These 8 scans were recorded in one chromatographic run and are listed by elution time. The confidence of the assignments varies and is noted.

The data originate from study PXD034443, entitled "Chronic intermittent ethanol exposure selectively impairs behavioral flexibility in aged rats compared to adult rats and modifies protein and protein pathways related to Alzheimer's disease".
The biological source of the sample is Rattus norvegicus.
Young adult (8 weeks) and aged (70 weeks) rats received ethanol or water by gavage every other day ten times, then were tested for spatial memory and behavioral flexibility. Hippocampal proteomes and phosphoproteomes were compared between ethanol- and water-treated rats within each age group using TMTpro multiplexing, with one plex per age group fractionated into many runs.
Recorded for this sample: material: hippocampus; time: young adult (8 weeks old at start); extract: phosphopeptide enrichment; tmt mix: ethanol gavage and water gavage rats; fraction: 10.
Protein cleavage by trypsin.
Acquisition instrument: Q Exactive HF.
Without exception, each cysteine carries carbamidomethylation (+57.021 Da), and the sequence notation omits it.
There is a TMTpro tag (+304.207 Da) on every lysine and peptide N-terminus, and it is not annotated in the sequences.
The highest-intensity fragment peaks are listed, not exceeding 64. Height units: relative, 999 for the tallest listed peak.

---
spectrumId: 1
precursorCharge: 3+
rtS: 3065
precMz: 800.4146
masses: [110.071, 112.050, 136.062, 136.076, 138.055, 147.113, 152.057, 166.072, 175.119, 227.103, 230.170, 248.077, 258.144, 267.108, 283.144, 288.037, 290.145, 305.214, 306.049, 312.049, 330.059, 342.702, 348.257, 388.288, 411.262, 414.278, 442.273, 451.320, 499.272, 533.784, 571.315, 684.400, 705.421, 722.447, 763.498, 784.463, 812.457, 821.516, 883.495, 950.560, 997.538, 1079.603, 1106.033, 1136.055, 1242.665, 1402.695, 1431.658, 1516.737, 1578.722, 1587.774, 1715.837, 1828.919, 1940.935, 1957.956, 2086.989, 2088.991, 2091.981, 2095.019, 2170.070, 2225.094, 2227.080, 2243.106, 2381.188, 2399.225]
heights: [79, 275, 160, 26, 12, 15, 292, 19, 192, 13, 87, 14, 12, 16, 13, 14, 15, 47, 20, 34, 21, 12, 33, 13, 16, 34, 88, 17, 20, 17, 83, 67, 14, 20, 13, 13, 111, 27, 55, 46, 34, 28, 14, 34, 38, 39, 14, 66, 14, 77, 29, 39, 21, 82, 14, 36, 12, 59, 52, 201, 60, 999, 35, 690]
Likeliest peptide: HELQANCYEEVKDR
Estimated confidence: 99%
Mass error: +1.0 ppm; Organism: Rattus norvegicus; Observed mass: 2398.222 Da
Fragment assignments: precursor (2399.23) | y1 (175.12) | b4 (812.46) | b1 (442.27) | b2 (571.32) | y13 (1957.96) | immonium H (110.07) | y10 (1587.77) | b3 (684.40) | y9 (1516.74) | b5 (883.50) | tag ion (305.21) | y5 (950.56) | y8 (1402.70) | y12 (1828.92) | y7 (1242.67) | b6 (997.54) | a1 (414.28) | y11 (1715.84) | y6 (1079.60) | y4 (821.52) | immonium Y (136.08) | y13-NH3 (1940.94) | b6^2 (499.27) | y3 (722.45) | y4^2 (411.26) | y2 (290.15) | b10 (1578.72) | b9-H2O (1431.66) | y3-NH3 (705.42) | a4 (784.46) | b3^2 (342.70)

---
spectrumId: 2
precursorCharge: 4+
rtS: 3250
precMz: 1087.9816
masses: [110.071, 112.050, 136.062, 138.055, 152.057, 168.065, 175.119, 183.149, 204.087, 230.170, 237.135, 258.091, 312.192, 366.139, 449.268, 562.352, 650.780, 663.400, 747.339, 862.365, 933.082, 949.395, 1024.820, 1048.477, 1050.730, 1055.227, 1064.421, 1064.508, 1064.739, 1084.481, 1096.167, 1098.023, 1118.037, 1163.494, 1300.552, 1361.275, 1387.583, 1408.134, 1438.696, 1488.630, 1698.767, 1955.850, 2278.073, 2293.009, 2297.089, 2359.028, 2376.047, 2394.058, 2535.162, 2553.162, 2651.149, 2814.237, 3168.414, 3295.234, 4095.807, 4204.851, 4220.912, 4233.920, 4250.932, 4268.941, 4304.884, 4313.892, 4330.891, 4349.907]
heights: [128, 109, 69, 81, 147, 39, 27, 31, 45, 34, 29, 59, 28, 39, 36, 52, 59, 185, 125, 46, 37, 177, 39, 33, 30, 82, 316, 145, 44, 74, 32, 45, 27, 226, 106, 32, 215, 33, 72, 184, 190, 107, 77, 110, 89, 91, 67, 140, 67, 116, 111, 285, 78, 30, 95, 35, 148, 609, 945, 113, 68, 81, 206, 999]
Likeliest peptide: GSLTPSSSSSSSS[Phospho]PSRDTAETPCPLTSHVDSDSSSSHSR
Estimated confidence: 25%
Lower-ranked matches: GSLTPSS[Phospho]SSSSSSPSRDTAETPCPLTSHVDSDSSSSHSR [10%]; GSLTPS[Phospho]SSSSSSSPSRDTAETPCPLTSHVDSDSSSSHSR [10%]; GSLTPSSS[Phospho]SSSSSPSRDTAETPCPLTSHVDSDSSSSHSR [10%]
Observed mass: 4347.897 Da
Fragment assignments (best match): y10 (1064.42) | y11 (1163.49) | y13 (1387.58) | y16 (1698.77) | b4 (663.40) | y14 (1488.63) | y9 (949.40) | b21 (2394.06) | immonium H (110.07) | y7 (747.34) | b23-H3PO4 (2553.16) | b23 (2651.15) | b20 (2293.01) | y18 (1955.85) | y12 (1300.55) | b28-H2O (3168.41) | b13-H3PO4 (1438.70) | b21-H2O (2376.05) | y12^2 (650.78) | b3 (562.35) | y8 (862.37) | b20-H3PO4^2 (1098.02) | b2 (449.27) | int(LTP) (312.19) | y1 (175.12)

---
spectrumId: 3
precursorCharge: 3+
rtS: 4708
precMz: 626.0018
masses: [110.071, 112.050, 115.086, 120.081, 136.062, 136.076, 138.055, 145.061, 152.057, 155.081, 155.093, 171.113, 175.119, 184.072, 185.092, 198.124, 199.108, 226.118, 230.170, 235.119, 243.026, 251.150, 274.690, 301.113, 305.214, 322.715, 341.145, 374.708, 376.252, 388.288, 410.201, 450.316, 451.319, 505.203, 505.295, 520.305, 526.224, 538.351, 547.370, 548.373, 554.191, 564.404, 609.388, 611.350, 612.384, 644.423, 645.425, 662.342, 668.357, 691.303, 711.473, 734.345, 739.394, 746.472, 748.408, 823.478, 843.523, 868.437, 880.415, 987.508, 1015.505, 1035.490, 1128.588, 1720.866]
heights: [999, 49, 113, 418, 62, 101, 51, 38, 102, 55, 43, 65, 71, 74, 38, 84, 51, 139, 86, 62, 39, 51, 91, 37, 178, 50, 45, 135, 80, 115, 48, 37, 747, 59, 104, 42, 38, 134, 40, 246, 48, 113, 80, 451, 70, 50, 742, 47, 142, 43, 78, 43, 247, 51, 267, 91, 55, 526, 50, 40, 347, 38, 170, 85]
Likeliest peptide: AEYAEFLHCK
Estimated confidence: 99%
Mass error: -0.5 ppm; Observed mass: 1874.984 Da
Fragment assignments: immonium H (110.07) | y1 (451.32) | b5 (868.44) | y2 (611.35) | immonium F (120.08) | b6 (1015.51) | y3 (748.41) | b4 (739.39) | tag ion (305.21) | b7 (1128.59) | b3 (668.36) | y3^2 (374.71) | b2 (505.30) | immonium Y (136.08) | b1 (376.25) | int(LH) (251.15) | a6 (987.51)

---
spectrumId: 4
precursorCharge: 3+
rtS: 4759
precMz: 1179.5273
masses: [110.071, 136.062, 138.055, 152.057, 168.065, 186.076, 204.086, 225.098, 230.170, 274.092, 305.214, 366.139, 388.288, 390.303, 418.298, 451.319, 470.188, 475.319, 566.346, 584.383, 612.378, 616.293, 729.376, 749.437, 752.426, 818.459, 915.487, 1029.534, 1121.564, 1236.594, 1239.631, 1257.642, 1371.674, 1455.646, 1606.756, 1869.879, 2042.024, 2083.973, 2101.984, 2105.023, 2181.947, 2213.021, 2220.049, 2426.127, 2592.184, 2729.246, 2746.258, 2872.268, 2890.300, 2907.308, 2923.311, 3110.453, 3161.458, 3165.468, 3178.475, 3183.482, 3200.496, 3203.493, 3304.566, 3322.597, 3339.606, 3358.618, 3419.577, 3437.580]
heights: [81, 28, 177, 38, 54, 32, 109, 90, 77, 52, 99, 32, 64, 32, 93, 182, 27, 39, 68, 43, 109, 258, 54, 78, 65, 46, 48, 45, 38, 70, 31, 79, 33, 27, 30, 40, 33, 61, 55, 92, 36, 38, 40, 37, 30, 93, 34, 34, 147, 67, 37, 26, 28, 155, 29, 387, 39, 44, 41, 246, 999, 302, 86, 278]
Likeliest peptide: IGHHS[Phospho]TSDDSSAYRS[Phospho]VDEVNYWDK
Estimated confidence: 25%
Lower-ranked matches: IGHHS[Phospho]TSDDS[Phospho]SAYRSVDEVNYWDK [20%]; IGHHS[Phospho]TSDDSS[Phospho]AYRSVDEVNYWDK [20%]; IGHHSTS[Phospho]DDSSAYRS[Phospho]VDEVNYWDK [10%]
Observed mass: 3535.560 Da
Fragment assignments (best match): y1 (451.32) | b3 (612.38) | tag ion (305.21) | b1 (418.30) | y15-H3PO4 (2105.02) | immonium H (110.07) | y7 (1257.64) | b4 (749.44) | b9-H3PO4 (1236.59) | y2 (566.35) | y3 (752.43) | y4 (915.49) | b5-H3PO4 (818.46) | y5 (1029.53) | a3 (584.38) | y16-H3PO4 (2220.05) | b2 (475.32) | b8-H3PO4 (1121.56) | b17-H3PO4 (2181.95) | a1 (390.30) | y7-H2O (1239.63)

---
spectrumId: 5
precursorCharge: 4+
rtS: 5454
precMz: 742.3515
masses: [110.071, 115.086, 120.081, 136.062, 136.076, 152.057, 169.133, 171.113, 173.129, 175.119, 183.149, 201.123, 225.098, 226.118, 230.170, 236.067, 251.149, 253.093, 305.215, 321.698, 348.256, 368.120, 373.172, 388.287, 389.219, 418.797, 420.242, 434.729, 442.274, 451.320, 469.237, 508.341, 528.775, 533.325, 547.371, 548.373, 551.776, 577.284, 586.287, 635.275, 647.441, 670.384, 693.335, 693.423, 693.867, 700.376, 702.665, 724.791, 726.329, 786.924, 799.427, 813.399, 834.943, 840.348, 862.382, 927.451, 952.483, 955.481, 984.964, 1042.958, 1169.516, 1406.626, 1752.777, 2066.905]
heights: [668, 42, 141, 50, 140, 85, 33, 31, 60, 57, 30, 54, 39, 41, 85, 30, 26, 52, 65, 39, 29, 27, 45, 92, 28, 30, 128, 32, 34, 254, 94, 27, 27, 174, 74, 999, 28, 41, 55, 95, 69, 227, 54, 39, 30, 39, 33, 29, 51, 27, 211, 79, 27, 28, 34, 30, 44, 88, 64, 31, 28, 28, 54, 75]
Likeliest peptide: DLHES[Phospho]SFS[Phospho]LSGSQIDDHVPK
Estimated confidence: 80%
Lower-ranked matches: DLHESS[Phospho]FS[Phospho]LSGSQIDDHVPK [10%]; DLHES[Phospho]SFSLS[Phospho]GSQIDDHVPK [5%]
Organism: Rattus norvegicus; Observed mass: 2965.377 Da
Fragment assignments (best match): y2 (548.37) | immonium H (110.07) | y1 (451.32) | b3 (670.38) | b4 (799.43) | b2 (533.33) | immonium F (120.08) | b1 (420.24) | b8-H3PO4^2 (635.28) | b6-H3PO4 (955.48) | y3 (647.44) | tag ion (305.22) | int(LS-CO) (173.13) | int(LS) (201.12) | int(DH) (253.09) | y10^2 (700.38) | int(DH-CO) (225.10) | b5-H3PO4^2 (434.73) | b16-H3PO4^2 (1042.96) | b7-H3PO4^2 (551.78) | y13-H3PO4^2 (834.94) | int(S[Phospho]LS) (368.12) | int(LH) (251.15)

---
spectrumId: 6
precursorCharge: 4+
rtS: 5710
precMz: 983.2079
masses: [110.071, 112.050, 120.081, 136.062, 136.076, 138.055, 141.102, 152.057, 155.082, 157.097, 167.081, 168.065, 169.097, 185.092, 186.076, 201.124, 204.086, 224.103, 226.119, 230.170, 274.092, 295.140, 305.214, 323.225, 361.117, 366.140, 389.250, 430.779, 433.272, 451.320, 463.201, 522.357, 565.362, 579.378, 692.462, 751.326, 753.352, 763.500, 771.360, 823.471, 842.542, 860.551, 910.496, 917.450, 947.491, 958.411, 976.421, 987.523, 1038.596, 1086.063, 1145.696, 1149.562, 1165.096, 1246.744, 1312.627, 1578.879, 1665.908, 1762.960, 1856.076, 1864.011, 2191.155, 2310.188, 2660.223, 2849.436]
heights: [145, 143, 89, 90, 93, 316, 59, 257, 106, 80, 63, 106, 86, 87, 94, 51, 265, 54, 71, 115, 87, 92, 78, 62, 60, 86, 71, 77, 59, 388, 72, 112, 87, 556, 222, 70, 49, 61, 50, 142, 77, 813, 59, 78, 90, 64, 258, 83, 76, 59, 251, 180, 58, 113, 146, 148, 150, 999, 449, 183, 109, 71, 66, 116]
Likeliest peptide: HFTEQW[Oxidation]YPVT[Phospho]LPTGSGGSGGMGSGGGGGSGGGSGGK
Estimated confidence: 35%
Lower-ranked matches: HFTEQWY[Phospho]PVTLPTGSGGSGGM[Oxidation]GSGGGGGSGGGSGGK [5%]
Observed mass: 3928.802 Da
Fragment assignments (best match): y1 (451.32) | b6 (1149.56) | b7 (1312.63) | immonium H (110.07) | immonium Y (136.08) | b5 (947.49) | immonium F (120.08) | y3 (565.36) | tag ion (305.21) | y8 (910.50)

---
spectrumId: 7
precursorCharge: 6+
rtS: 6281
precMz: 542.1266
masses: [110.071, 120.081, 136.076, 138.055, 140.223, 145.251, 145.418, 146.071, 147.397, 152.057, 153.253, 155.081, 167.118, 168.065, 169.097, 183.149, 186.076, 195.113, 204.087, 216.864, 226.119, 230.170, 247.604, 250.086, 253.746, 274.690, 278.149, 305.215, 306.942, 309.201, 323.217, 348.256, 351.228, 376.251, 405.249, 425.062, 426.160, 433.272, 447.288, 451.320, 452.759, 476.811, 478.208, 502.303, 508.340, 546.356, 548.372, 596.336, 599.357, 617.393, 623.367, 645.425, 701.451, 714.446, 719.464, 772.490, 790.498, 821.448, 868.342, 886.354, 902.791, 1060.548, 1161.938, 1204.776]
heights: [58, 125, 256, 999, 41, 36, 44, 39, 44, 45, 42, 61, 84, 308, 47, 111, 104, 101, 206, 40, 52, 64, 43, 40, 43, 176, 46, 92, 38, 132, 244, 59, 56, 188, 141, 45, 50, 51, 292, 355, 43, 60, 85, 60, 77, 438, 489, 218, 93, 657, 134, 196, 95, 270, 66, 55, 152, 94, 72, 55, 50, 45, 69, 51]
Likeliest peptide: AAVAPPPPPLPGSSNSGSET[Phospho]PPPLPPK
Estimated confidence: 30%
Lower-ranked matches: AAVAPPPPPLPGSS[Phospho]NSGSETPPPLPPK [15%]; AAVAPPPPPLPGS[Phospho]SNSGSETPPPLPPK [15%]; AAVAPPPPPLPGSSNS[Phospho]GSETPPPLPPK [15%]
Observed mass: 3246.716 Da
Fragment assignments (best match): b4 (617.39) | y2 (548.37) | b3 (546.36) | y1 (451.32) | b2 (447.29) | b5 (714.45) | y3^2 (323.22) | y3 (645.43) | b1 (376.25) | y2^2 (274.69) | int(PPPL) (405.25) | int(PPPPPL) (599.36) | tag ion (305.22) | y6^2 (476.81) | int(PPPPL) (502.30) | a1 (348.26)

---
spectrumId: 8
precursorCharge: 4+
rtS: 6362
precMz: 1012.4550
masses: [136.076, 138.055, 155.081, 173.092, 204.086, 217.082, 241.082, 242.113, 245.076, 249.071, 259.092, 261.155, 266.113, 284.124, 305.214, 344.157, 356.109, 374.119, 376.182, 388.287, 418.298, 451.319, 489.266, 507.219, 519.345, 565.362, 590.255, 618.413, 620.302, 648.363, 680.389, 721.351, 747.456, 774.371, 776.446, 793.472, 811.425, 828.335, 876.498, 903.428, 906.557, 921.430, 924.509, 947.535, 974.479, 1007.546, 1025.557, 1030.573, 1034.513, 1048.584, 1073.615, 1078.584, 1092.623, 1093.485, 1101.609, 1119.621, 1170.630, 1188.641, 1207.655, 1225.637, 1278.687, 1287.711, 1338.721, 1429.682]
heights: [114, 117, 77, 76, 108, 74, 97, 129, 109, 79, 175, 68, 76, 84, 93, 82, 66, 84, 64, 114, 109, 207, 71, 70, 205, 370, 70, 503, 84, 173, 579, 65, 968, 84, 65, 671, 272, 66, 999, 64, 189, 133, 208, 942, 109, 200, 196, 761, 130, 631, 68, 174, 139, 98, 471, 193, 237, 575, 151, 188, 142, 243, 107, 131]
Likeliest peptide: LTVEEATAS[Phospho]VSEGGGLQGISM[Oxidation]KDSDEEDEEDD
Estimated confidence: 30%
Lower-ranked matches: LTVEEATASVSEGGGLQGISM[Oxidation]KDS[Phospho]DEEDEEDD [20%]; LTVEEATASVSEGGGLQGIS[Phospho]M[Oxidation]KDSDEEDEEDD [20%]; LTVEEATASVS[Phospho]EGGGLQGISM[Oxidation]KDSDEEDEEDD [15%]
Organism: Rattus norvegicus; Observed mass: 4045.791 Da
Fragment assignments (best match): b5 (876.50) | b4 (747.46) | b6 (947.54) | b7-H2O (1030.57) | b7 (1048.58) | b9-H3PO4 (1188.64) | b3 (618.41) | b8-H2O (1101.61) | b10-H3PO4 (1287.71) | b2 (519.35) | b8 (1119.62) | int(EE) (259.09) | b1 (418.30) | int(DE) (245.08) | int(EE-H2O) (241.08) | tag ion (305.21) | int(DEE) (374.12) | y2 (249.07) | int(AT-H2O) (155.08) | int(AT) (173.09) | int(SE) (217.08) | int(DEE-H2O) (356.11)